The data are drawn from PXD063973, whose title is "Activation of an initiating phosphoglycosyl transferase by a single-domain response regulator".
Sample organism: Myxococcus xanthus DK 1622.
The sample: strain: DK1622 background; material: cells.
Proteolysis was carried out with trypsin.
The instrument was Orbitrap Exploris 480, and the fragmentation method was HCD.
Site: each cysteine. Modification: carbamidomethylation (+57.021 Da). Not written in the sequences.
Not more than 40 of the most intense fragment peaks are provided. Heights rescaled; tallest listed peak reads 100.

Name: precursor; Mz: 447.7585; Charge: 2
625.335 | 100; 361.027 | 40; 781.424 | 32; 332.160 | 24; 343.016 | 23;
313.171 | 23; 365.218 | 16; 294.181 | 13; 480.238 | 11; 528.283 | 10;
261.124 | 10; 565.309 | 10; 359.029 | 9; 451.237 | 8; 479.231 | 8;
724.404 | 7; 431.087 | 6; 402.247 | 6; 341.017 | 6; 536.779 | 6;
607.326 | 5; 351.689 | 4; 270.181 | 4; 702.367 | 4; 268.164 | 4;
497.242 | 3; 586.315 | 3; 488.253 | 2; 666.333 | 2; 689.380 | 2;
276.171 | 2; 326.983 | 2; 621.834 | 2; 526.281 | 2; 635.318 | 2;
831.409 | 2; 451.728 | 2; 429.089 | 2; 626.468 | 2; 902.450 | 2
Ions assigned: {"261.124": "internal-PY", "270.181": "b3", "276.171": "y2-H2O", "294.181": "y2", "313.171": "y5^2+", "332.160": "internal-PYA", "365.218": "y3", "479.231": "internal-PYAF", "528.283": "y4", "625.335": "y5", "724.404": "y6", "781.424": "y7"}
Interpretation: LGVPYAFK (0.99)
Mods: none; Molecular formula: C45H67N9O10; Theoretical neutral mass: 893.5011 Da; Mass error: +1.5 ppm; Share of listed intensity explained: 59%; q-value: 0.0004; Source protein: 3-deoxy-8-phosphooctulonate synthase (kdsA, Q1DDB8); Residues: 49-56; Observed mass: 893.502 Da; Residues whose order the peaks leave open: F7-K8